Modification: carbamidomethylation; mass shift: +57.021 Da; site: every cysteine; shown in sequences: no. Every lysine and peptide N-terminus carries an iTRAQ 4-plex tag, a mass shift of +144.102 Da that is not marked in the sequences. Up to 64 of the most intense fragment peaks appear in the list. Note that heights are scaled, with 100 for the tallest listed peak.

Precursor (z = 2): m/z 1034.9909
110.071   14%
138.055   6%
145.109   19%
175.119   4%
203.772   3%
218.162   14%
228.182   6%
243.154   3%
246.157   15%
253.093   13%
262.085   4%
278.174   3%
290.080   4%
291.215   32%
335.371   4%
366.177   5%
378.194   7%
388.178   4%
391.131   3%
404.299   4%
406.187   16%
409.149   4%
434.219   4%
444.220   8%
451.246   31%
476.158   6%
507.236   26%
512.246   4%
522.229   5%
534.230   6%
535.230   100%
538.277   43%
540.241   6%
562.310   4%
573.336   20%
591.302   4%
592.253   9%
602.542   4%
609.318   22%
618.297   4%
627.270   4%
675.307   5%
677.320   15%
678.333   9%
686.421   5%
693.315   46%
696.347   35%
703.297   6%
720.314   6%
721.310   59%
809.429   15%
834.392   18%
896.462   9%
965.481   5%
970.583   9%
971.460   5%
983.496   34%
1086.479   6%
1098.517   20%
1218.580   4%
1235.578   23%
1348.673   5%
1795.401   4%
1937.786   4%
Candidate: TCEWIHDSSLSASCK [0.99]
Chemical formula: C81[13C]6H137N23[15N]2O29S2
Error: +3.6 ppm
Share of listed intensity explained: 81%
Cleavages seen: 14 of 14
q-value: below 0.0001
Protein: Prosaposin (Psap, Q61207)
Location: 93-107
Taxon: Mus musculus
Neutral mass: 2067.967 Da
Order taken from the database: none
Peak labels:
imm H: 110.071
intact tag: 145.109
a1+: 218.162
b1+: 246.157
HD internal: 253.093
CE-CO internal: 262.085
CE internal: 290.080
y1+: 291.215
IHD internal: 366.177
a2+: 378.194
b2-H2O+: 388.178
b2+: 406.187
y2-NH3+: 434.219
y2+: 451.246
CEW internal: 476.158
a3+: 507.236
b3+: 535.230
y3+: 538.277
y4-H2O+: 591.302
y4+: 609.318
y10++: 618.297
y5-H2O+: 678.333
a4+: 693.315
y5+: 696.347
b4-H2O+: 703.297
b4+: 721.310
y6+: 809.429
b5+: 834.392
y7+: 896.462
y8-H2O+: 965.481
b6+: 971.460
y8+: 983.496
b7+: 1086.479
y9+: 1098.517
y10+: 1235.578
y11+: 1348.673

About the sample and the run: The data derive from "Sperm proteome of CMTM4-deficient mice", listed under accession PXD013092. In terms of species, the sample is from Mus musculus. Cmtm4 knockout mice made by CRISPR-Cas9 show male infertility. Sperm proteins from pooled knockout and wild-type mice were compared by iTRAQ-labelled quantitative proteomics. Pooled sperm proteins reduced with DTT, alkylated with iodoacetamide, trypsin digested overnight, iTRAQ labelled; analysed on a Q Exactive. The sample: material: sperm; itraq mix: Cmtm4 knockout and wild type. The proteins underwent trypsin digestion. Recorded on Q Exactive.